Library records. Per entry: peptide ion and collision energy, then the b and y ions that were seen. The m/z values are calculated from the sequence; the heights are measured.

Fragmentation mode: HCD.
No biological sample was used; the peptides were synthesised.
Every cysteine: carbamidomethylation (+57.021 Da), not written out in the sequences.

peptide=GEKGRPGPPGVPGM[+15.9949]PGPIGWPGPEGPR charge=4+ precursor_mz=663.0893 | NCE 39
mz=165.100; intensity=1; ann=y3^2
mz=175.119; intensity=15; ann=y1
mz=187.071; intensity=3; ann=b2
mz=272.172; intensity=3; ann=y2
mz=278.148; intensity=7; ann=y5^2
mz=329.193; intensity=28; ann=y3
mz=355.185; intensity=16; ann=y7^2
mz=390.212; intensity=1; ann=b8^2
mz=396.216; intensity=7; ann=b13^3
mz=445.228; intensity=6; ann=b14^3
mz=448.225; intensity=1; ann=y8^2
mz=458.236; intensity=4; ann=y4
mz=467.249; intensity=6; ann=b10^2
mz=516.783; intensity=36; ann=b11^2
mz=528.289; intensity=6; ann=b5
mz=555.289; intensity=12; ann=y5
mz=565.309; intensity=4; ann=b12^2
mz=593.820; intensity=70; ann=b13^2
mz=610.315; intensity=1; ann=y12^2
mz=612.310; intensity=24; ann=y6
mz=658.841; intensity=3; ann=y13^2
mz=667.338; intensity=48; ann=b14^2
mz=682.363; intensity=3; ann=b7
mz=709.363; intensity=100; ann=y7
mz=744.375; intensity=13; ann=b16^2
mz=774.388; intensity=2; ann=b24^3
mz=895.442; intensity=11; ann=y8
mz=933.490; intensity=6; ann=b10
mz=952.464; intensity=36; ann=y9
mz=1032.558; intensity=20; ann=b11
mz=1065.548; intensity=7; ann=y10
mz=1162.600; intensity=19; ann=y11
mz=1186.633; intensity=4; ann=b13
mz=1219.622; intensity=2; ann=y12
mz=1316.675; intensity=3; ann=y13
mz=1333.668; intensity=1; ann=b14

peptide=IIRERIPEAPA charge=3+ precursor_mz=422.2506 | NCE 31
mz=187.108; intensity=23; ann=y2
mz=227.175; intensity=1; ann=b2
mz=258.145; intensity=1; ann=y3
mz=334.714; intensity=3; ann=b5^2
mz=383.277; intensity=1; ann=b3
mz=391.256; intensity=2; ann=b6^2
mz=439.782; intensity=2; ann=b7^2
mz=504.303; intensity=100; ann=b8^2
mz=512.319; intensity=1; ann=b4
mz=539.822; intensity=53; ann=b9^2
mz=576.330; intensity=1; ann=y10^2
mz=588.348; intensity=1; ann=b10^2
mz=668.420; intensity=1; ann=b5
mz=1007.600; intensity=1; ann=b8

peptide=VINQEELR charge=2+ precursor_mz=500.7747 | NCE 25
mz=175.119; intensity=3; ann=y1
mz=213.160; intensity=27; ann=b2
mz=288.203; intensity=5; ann=y2
mz=327.203; intensity=5; ann=b3
mz=337.677; intensity=1; ann=y5^2
mz=394.698; intensity=15; ann=y6^2
mz=417.246; intensity=4; ann=y3
mz=451.241; intensity=8; ann=y7^2
mz=455.261; intensity=2; ann=b4
mz=546.288; intensity=11; ann=y4
mz=584.304; intensity=1; ann=b5
mz=674.347; intensity=12; ann=y5
mz=713.346; intensity=1; ann=b6
mz=788.390; intensity=100; ann=y6
mz=901.474; intensity=7; ann=y7

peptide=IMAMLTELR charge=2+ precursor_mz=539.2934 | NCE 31
mz=175.119; intensity=3; ann=y1
mz=245.132; intensity=22; ann=b2
mz=288.203; intensity=7; ann=y2
mz=316.169; intensity=15; ann=b3
mz=417.246; intensity=3; ann=y3
mz=447.209; intensity=2; ann=b4
mz=482.751; intensity=1; ann=y8^2
mz=518.293; intensity=16; ann=y4
mz=631.377; intensity=24; ann=y5
mz=762.418; intensity=24; ann=y6
mz=833.455; intensity=100; ann=y7
mz=964.495; intensity=24; ann=y8

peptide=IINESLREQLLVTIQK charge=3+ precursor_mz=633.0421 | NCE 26
mz=147.113; intensity=2; ann=y1
mz=227.175; intensity=13; ann=b2
mz=275.171; intensity=2; ann=y2
mz=341.218; intensity=3; ann=b3
mz=388.255; intensity=1; ann=y3
mz=470.261; intensity=1; ann=b4
mz=489.303; intensity=4; ann=y4
mz=542.293; intensity=3; ann=b9^2
mz=588.372; intensity=4; ann=y5
mz=598.835; intensity=3; ann=b10^2
mz=614.375; intensity=2; ann=y10^2
mz=655.377; intensity=1; ann=b11^2
mz=670.917; intensity=3; ann=y11^2
mz=701.456; intensity=4; ann=y6
mz=714.433; intensity=10; ann=y12^2
mz=778.954; intensity=6; ann=y13^2
mz=814.540; intensity=1; ann=y7
mz=835.975; intensity=100; ann=y14^2
mz=892.517; intensity=14; ann=y15^2
mz=1083.579; intensity=2; ann=b9
mz=1196.663; intensity=1; ann=b10

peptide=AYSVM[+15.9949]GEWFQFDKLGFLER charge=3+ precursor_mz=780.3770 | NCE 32
mz=175.119; intensity=28; ann=y1
mz=235.108; intensity=58; ann=b2
mz=304.162; intensity=9; ann=y2
mz=322.140; intensity=38; ann=b3
mz=417.246; intensity=15; ann=y3
mz=421.208; intensity=4; ann=b4
mz=431.761; intensity=8; ann=y7^2
mz=562.809; intensity=6; ann=y9^2
mz=564.314; intensity=13; ann=y4
mz=621.336; intensity=83; ann=y5
mz=626.838; intensity=14; ann=y10^2
mz=700.372; intensity=27; ann=y11^2
mz=734.420; intensity=50; ann=y6
mz=793.412; intensity=52; ann=y12^2
mz=857.933; intensity=11; ann=y13^2
mz=862.515; intensity=49; ann=y7
mz=886.444; intensity=100; ann=y14^2
mz=959.961; intensity=65; ann=y15^2
mz=977.541; intensity=52; ann=y8
mz=1009.496; intensity=11; ann=y16^2
mz=1053.012; intensity=33; ann=y17^2
mz=1124.610; intensity=59; ann=y9
mz=1252.668; intensity=52; ann=y10
mz=1399.737; intensity=41; ann=y11
mz=1585.816; intensity=18; ann=y12
mz=1771.880; intensity=5; ann=y14

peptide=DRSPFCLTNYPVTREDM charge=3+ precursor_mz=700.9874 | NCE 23
mz=150.058; intensity=7; ann=y1
mz=265.085; intensity=4; ann=y2
mz=272.135; intensity=1; ann=b2
mz=359.167; intensity=1; ann=b3
mz=382.163; intensity=7; ann=b6^2
mz=394.128; intensity=1; ann=y3
mz=424.203; intensity=51; ann=y7^2
mz=438.705; intensity=11; ann=b7^2
mz=489.229; intensity=16; ann=b8^2
mz=505.734; intensity=11; ann=y8^2
mz=546.251; intensity=12; ann=b9^2
mz=550.229; intensity=5; ann=y4
mz=562.756; intensity=2; ann=y9^2
mz=603.289; intensity=6; ann=b5
mz=613.280; intensity=3; ann=y10^2
mz=627.782; intensity=68; ann=b10^2
mz=651.277; intensity=11; ann=y5
mz=669.822; intensity=1; ann=y11^2
mz=676.309; intensity=3; ann=b11^2
mz=725.843; intensity=2; ann=b12^2
mz=750.345; intensity=8; ann=y6
mz=763.319; intensity=8; ann=b6
mz=776.367; intensity=1; ann=b13^2
mz=847.398; intensity=100; ann=y7
mz=854.417; intensity=3; ann=b14^2
mz=876.403; intensity=10; ann=b7
mz=918.939; intensity=5; ann=b15^2
mz=976.452; intensity=7; ann=b16^2
mz=977.451; intensity=10; ann=b8
mz=1010.461; intensity=10; ann=y8
mz=1091.494; intensity=16; ann=b9
mz=1124.504; intensity=8; ann=y9
mz=1225.552; intensity=2; ann=y10
mz=1254.557; intensity=9; ann=b10

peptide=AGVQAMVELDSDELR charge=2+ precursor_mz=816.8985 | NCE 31
mz=129.066; intensity=2; ann=b2
mz=175.119; intensity=14; ann=y1
mz=228.134; intensity=45; ann=b3
mz=288.203; intensity=18; ann=y2
mz=356.193; intensity=29; ann=b4
mz=417.246; intensity=20; ann=y3
mz=427.230; intensity=36; ann=b5
mz=532.273; intensity=6; ann=y4
mz=538.267; intensity=2; ann=y9^2
mz=558.270; intensity=21; ann=b6
mz=619.305; intensity=42; ann=y5
mz=657.339; intensity=8; ann=b7
mz=703.335; intensity=1; ann=y12^2
mz=734.332; intensity=39; ann=y6
mz=786.381; intensity=4; ann=b8
mz=847.416; intensity=50; ann=y7
mz=899.466; intensity=2; ann=b9
mz=976.458; intensity=100; ann=y8
mz=1075.527; intensity=97; ann=y9
mz=1206.567; intensity=79; ann=y10
mz=1277.604; intensity=70; ann=y11
mz=1405.663; intensity=8; ann=y12

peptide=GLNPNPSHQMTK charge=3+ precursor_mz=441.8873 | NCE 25
mz=147.113; intensity=6; ann=y1
mz=171.113; intensity=35; ann=b2
mz=248.160; intensity=7; ann=y2
mz=285.156; intensity=10; ann=b3
mz=322.663; intensity=2; ann=y5^2
mz=366.179; intensity=3; ann=y6^2
mz=379.201; intensity=4; ann=y3
mz=414.705; intensity=25; ann=y7^2
mz=471.727; intensity=24; ann=y8^2
mz=507.260; intensity=5; ann=y4
mz=520.253; intensity=100; ann=y9^2
mz=577.275; intensity=59; ann=y10^2
mz=644.318; intensity=7; ann=y5
mz=731.350; intensity=7; ann=y6
mz=828.403; intensity=90; ann=y7
mz=942.446; intensity=11; ann=y8

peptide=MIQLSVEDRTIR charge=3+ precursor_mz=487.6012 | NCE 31
mz=175.119; intensity=11; ann=y1
mz=245.132; intensity=7; ann=b2
mz=273.180; intensity=5; ann=y4^2
mz=288.203; intensity=7; ann=y2
mz=330.693; intensity=7; ann=y5^2
mz=373.190; intensity=5; ann=b3
mz=395.214; intensity=5; ann=y6^2
mz=444.749; intensity=4; ann=y7^2
mz=486.274; intensity=4; ann=b4
mz=488.265; intensity=44; ann=y8^2
mz=544.807; intensity=48; ann=y9^2
mz=608.836; intensity=100; ann=y10^2
mz=660.379; intensity=1; ann=y5
mz=665.378; intensity=28; ann=y11^2

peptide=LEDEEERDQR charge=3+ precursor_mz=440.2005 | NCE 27
mz=175.119; intensity=4; ann=y1
mz=243.134; intensity=13; ann=b2
mz=303.178; intensity=31; ann=y2
mz=416.699; intensity=4; ann=y6^2
mz=481.220; intensity=16; ann=y7^2
mz=538.734; intensity=100; ann=y8^2
mz=603.255; intensity=87; ann=y9^2